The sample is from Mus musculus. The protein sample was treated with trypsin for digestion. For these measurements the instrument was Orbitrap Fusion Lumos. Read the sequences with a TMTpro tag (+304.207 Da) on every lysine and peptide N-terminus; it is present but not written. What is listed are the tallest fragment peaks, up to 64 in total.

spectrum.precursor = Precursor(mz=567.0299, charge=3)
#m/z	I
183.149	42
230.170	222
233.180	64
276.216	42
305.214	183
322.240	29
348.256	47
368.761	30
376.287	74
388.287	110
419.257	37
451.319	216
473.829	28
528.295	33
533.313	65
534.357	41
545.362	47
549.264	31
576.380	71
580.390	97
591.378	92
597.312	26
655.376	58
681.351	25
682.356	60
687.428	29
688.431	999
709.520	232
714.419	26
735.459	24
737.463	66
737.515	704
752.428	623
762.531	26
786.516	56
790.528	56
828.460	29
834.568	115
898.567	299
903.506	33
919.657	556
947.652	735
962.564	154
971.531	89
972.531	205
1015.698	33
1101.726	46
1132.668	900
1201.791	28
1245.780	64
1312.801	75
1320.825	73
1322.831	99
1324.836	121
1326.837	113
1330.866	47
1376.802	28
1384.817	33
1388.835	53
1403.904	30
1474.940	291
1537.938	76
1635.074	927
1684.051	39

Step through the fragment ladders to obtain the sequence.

Since the precursor at m/z 567.0299 has charge 3+, its neutral mass is 1698.068 Da.

y series (read from the C-terminus; start 19.018, water plus a proton):
y1 451.319: +432.301 = K(+304.21)
y3 655.376: +204.057 = perhaps C + T, or G + M(+15.99) (order unknown)
y4 752.428: +97.052 = P
y6 962.564: +210.136 = perhaps L/I + P (order unknown)
Interval from the last y ion to the full peptide (MH+): 736.51 = K(+304.21) with the terminal +304.21

b ladder as read from the N-terminus, with a proton (1.007) as the base:
b1 737.515: +736.508 = K(+304.21) with the terminal +304.21
b2 834.568: +97.053 = P
b3 947.652: +113.084 = L/I
b5 1101.726: +154.074 = perhaps G + P (order unknown)
Remaining mass between the last b ion and MH+ - H2O: 579.34 = perhaps K(+304.21) + M(+15.99) (order unknown)

From b 1101.726, y 655.376 and the neutral mass: 57.02 = G
From b 1101.726, y 451.319 and the neutral mass: 147.04 = M(+15.99)

Peptide: KPIPGM[Oxidation]K | calculated mass: 1698.068 Da. The ladders do not distinguish L from I.

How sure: almost certain, 99%
Fragment assignments: 688.431: y(4)-CH4SO | 947.652: b(3) | 737.515: b(1) | 752.428: y(4) | 919.657: a(3) | 898.567: y(6)-CH4SO | 709.520: a(1) | 451.319: y(1) | 305.214: intact tag | 962.564: y(6) | 834.568: b(2) | 591.378: y(3)-CH4SO | 655.376: y(3) | 1101.726: b(5) | 534.357: y(2)-CH4SO